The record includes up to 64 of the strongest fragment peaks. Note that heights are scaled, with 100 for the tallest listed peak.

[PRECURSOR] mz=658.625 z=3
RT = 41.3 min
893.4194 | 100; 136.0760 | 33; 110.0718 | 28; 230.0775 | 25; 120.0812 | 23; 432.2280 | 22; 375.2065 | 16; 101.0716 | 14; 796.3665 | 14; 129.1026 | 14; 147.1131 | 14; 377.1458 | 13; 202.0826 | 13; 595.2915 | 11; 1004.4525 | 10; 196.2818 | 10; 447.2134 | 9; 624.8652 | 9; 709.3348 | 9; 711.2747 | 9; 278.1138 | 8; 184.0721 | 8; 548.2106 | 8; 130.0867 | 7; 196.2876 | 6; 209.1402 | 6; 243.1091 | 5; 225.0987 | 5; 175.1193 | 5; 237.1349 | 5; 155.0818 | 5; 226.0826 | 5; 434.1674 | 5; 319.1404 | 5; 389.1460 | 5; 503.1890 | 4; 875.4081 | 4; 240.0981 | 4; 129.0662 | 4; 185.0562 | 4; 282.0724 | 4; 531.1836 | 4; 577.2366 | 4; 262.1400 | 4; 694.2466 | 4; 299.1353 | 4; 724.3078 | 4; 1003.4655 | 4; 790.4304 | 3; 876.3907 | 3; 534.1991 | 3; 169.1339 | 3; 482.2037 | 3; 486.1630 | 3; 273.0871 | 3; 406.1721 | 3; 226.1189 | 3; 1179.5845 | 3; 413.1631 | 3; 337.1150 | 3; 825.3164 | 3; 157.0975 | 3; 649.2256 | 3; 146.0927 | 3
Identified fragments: 147.1131 -> y1+ +K; 375.2065 -> y3+ +PM; 432.2280 -> y4+ +G; 595.2915 -> y5+ +Y; 709.3348 -> y6+ +N; 796.3665 -> y7+ +S; 893.4194 -> y8+ +P; 447.2134 -> y8++; 230.0775 -> b2+ +ND; 377.1458 -> b3+ +F; 434.1674 -> b4+ +G; 548.2106 -> b5+ +N; 711.2747 -> b6+ +Y; 825.3164 -> b7+ +N; 129.1026 -> y1-H2O+; 130.0867 -> y1-NH3+; 875.4081 -> y8-H2O+; 876.3907 -> y8-NH3+; 1003.4655 -> y9-H2O+; 1004.4525 -> y9-NH3+; 531.1836 -> b5-NH3+; 694.2466 -> b6-NH3+; 202.0826 -> a2+; 406.1721 -> a4+; 155.0818 -> int(GP); 226.1189 -> int(QP); 243.1091 -> int(NQ); 278.1138 -> int(NY); 299.1353 -> int(PSN); 319.1404 -> int(FGN); 482.2037 -> int(FGNY); 101.0716 -> imm. Q; 120.0812 -> imm. F; 136.0760 -> imm. Y
Rank 1: NDFGNYNQQPSNYGPMK
Assignment confidence: confident
PTMs: none
Share of listed intensity explained: 73%
Cleavages seen: 13 of 16
Observed mass: 1972.853 Da
Stretches of unproven order: N1-D2, P15-M16

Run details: The sample was sourced from Homo sapiens. Sample conditions: strain: HEK293; material: cells; fraction: 09. The experiment used HCD for fragmentation.